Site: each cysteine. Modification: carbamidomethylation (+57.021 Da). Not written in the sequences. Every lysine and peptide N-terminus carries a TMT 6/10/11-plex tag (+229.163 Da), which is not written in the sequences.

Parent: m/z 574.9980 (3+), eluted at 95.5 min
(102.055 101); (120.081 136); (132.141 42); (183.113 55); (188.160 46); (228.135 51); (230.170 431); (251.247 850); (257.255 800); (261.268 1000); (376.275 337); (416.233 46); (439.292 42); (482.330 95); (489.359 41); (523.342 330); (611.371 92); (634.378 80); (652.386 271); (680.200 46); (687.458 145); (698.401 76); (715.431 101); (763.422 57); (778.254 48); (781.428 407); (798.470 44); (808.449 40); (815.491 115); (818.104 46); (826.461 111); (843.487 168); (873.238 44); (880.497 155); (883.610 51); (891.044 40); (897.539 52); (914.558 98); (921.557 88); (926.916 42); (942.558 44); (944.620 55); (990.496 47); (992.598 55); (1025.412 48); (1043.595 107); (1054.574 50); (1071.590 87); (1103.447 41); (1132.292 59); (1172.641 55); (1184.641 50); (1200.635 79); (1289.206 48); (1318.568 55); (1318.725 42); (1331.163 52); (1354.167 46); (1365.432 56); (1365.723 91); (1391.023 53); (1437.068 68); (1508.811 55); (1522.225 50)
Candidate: RLESQVEEFK - 99%
Elemental formula: C71[13C]8H129N17[15N]2O23; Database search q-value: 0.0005; Observed mass: 1721.972 Da
Fragment ions: 230.17 (cleaved tag) | 781.43 (y4) | 376.28 (y1) | 523.34 (y2) | 652.39 (y3) | 843.49 (b5) | 880.50 (y5) | 120.08 (immonium F) | 815.49 (a5) | 826.46 (b5-17) | 1043.60 (a7) | 715.43 (b4) | 102.06 (immonium E) | 914.56 (a6) | 482.33 (b2-17) | 611.37 (b3-17) | 1071.59 (b7) | 634.38 (y3-18) | 1200.64 (b8) | 698.40 (b4-17) | 763.42 (y4-18) | 1172.64 (a8) | 1054.57 (b7-17) | 942.56 (b6)

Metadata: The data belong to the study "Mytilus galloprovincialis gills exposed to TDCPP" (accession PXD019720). Material from Mytilus galloprovincialis was analysed. Sample details: run type: fraction series; material: gills; mixed conditions: control, solvent control (acetone) and TDCPP 10 µg/L at 7 and 28 days; extract: high pH reversed-phase peptide fraction; fraction: fraction 4. The sample was digested using trypsin. Spectra from LTQ Orbitrap Elite.